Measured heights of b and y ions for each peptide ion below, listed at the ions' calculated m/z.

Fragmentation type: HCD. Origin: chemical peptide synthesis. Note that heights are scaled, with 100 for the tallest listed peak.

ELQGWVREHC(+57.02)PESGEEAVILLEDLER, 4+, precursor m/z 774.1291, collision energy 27
175.119 5 y1
243.134 2 b2
304.162 4 y2
387.703 2 y6++
417.246 6 y3
444.245 3 y7++
500.787 3 y8++
532.273 12 y4
641.948 3 b16+++
661.315 37 y5
665.627 5 b17+++
698.650 3 b18+++
736.344 2 b19+++
774.399 100 y6
869.463 1 b7
887.483 27 y7
897.897 4 b15++
962.418 16 b16++
997.937 44 b17++
1000.567 12 y8
1047.471 48 b18++
1099.636 1 y9
1104.013 21 b19++
1135.564 1 b9
1160.555 6 b20++

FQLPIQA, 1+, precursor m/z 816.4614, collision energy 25
218.114 15 y2
276.134 15 b2
331.198 2 y3
389.218 11 b3
428.250 100 y4
486.271 6 b4
541.334 44 y5
599.355 10 b5
727.414 13 b6

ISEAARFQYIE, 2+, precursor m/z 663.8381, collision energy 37
148.060 39 y1
201.123 26 b2
261.145 30 y2
330.166 3 b3
428.222 4 y6++
452.238 4 b8++
628.341 24 b6
775.410 13 b7
855.436 8 y6
903.468 100 b8
926.473 32 y7
997.510 46 y8
1066.532 87 b9
1126.553 42 y9
1213.585 73 y10

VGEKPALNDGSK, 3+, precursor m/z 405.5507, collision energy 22
157.097 4 b2
260.622 1 y5++
291.166 4 y3
348.208 1 b7++
401.209 2 y8++
406.193 3 y4
465.256 6 y9++
520.236 9 y5
529.777 7 y10++
558.288 100 y11++
582.325 5 b6
633.320 1 y6
695.409 2 b7
801.410 12 y8

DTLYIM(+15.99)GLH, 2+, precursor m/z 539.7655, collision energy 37
156.077 100 y1
217.082 34 b2
269.161 13 y2
293.655 3 y5++
326.182 29 y3
330.166 7 b3
375.186 2 y6++
473.218 30 y4
586.302 33 y5
749.365 26 y6
862.449 6 y7

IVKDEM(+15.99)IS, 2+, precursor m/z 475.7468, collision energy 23
106.050 15 y1
213.160 37 b2
219.134 16 y2
366.683 51 b6++
423.225 19 b7++
456.282 2 b4
585.324 4 b5
732.360 100 b6
738.334 98 y6
837.402 30 y7
845.444 16 b7

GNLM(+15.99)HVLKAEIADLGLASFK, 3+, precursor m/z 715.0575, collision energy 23
555.292 67 b10++
611.834 100 b11++
622.356 67 y6
647.353 67 b12++
704.866 67 b13++
761.408 67 b14++
850.467 67 y8
921.504 67 y9

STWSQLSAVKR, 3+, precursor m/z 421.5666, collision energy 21
175.119 1 y1
189.087 19 b2
280.679 2 y5++
337.221 2 y6++
401.251 5 y7++
444.767 34 y8++
473.319 2 y4
537.806 100 y9++
560.352 7 y5
588.330 4 y10++
673.436 4 y6
801.494 2 y7
888.526 2 y8

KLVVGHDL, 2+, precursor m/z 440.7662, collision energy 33
132.102 25 y1
242.186 25 b2
247.129 28 y2
317.705 25 b6++
341.255 19 b3
375.219 62 b7++
384.188 56 y3
440.323 6 b4
441.209 100 y4
497.345 16 b5
540.278 75 y5
634.404 9 b6
639.346 100 y6
749.430 3 b7
752.430 53 y7

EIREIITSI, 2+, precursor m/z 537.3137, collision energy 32
132.102 46 y1
219.134 90 y2
243.134 9 b2
320.182 13 y3
321.184 4 b5++
377.727 2 b6++
399.235 6 b3
428.250 5 b7++
528.278 15 b4
641.362 65 b5
754.446 100 b6
831.493 4 y7
855.493 65 b7
942.525 34 b8